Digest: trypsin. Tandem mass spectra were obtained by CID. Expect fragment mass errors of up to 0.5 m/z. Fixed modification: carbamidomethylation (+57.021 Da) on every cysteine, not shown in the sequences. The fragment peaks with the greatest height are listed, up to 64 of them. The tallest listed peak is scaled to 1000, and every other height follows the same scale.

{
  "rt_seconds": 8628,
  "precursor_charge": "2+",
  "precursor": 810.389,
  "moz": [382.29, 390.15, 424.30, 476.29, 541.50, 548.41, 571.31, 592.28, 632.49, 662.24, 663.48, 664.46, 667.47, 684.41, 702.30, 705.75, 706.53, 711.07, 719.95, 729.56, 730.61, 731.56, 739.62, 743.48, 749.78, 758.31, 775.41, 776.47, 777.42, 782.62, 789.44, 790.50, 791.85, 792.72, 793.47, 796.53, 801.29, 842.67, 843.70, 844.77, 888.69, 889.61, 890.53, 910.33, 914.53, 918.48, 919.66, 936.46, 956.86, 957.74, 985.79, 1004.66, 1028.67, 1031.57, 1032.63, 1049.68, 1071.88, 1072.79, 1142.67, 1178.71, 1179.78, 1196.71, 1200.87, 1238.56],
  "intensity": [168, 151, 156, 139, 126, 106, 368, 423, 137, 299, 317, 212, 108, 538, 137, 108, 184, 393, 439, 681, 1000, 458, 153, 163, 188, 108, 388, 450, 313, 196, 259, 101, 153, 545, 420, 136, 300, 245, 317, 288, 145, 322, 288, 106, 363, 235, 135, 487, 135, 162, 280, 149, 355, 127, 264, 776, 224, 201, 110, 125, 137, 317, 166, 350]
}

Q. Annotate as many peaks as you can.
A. 382.29 is b(3) | 424.30 is y(3) | 571.31 is y(4) | 592.28 is b(5) | 667.47 is y(5)-NH3 | 684.41 is y(5) | 706.53 is b(6) | 789.44 is b(7)-H2O | 790.50 is b(7)-H2O isotope | 801.29 is p-H2O++ | 914.53 is y(7) | 918.48 is b(8)-H2O | 919.66 is b(8)-H2O isotope | 936.46 is b(8) | 1028.67 is y(8) | 1031.57 is b(9)-H2O | 1032.63 is b(9)-NH3 | 1049.68 is b(9) | 1178.71 is b(10)-H2O | 1196.71 is b(10) | 1238.56 is y(10)

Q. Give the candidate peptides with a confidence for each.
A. FFSPINTEIFNQY [very high, 99%]

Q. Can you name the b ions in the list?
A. b3, b5, b6, b8, b9 and b10.

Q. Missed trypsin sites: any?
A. No.